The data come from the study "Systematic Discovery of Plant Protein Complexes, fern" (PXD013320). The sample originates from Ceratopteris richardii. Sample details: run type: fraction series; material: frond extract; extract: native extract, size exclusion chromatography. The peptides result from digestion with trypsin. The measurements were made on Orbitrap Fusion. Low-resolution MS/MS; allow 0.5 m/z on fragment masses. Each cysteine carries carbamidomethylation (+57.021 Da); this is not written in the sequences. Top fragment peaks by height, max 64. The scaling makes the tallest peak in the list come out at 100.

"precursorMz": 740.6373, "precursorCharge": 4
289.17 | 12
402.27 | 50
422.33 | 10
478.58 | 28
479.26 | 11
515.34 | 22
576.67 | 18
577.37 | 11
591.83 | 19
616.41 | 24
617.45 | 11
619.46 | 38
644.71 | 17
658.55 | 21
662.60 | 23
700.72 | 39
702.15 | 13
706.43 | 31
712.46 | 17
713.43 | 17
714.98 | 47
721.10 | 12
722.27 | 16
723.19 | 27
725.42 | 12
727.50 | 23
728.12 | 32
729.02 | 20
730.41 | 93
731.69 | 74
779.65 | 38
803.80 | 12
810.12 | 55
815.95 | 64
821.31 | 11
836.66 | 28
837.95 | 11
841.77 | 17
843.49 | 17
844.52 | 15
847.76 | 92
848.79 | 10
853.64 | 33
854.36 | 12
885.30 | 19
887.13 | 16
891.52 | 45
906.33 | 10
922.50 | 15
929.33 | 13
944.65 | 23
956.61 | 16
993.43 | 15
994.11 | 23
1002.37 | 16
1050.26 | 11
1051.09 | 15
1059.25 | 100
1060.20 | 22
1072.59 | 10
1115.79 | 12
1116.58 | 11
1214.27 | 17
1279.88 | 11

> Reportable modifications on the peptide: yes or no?
None to report.

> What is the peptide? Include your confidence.
* AHIVPSTHIPVYIENTDNDINTIINR (99%)

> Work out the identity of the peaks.
y2 289.17, y3 402.27, b8(2+) or y7(2+) 422.33, y4 515.34, y5 616.41, y5 M+1 617.45, b12(2+) 658.55, b7 706.43, y6-H2O 712.46, y6-NH3 713.43, b13(2+) 714.98, y6 730.41, b14(2+) 779.65, b22(3+) 815.95, b15(2+) 836.66, y7 or b8 843.49, b23(3+) 853.64, b16(2+) 887.13, b24(3+) 891.52, b17(2+) 944.65, b9 956.61, b19-H2O(2+) or y18-H2O(2+) 1050.26, y18(2+) or b19(2+) 1059.25, y9 1072.59, b20(2+) 1115.79, b22-H2O(2+) 1214.27, b23(2+) 1279.88

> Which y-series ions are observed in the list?
y2, y3, y4, y5, y6 and y9.

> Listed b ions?
b7, b9, b12, b13, b14, b15, b16, b17, b20, b22, b23 and b24.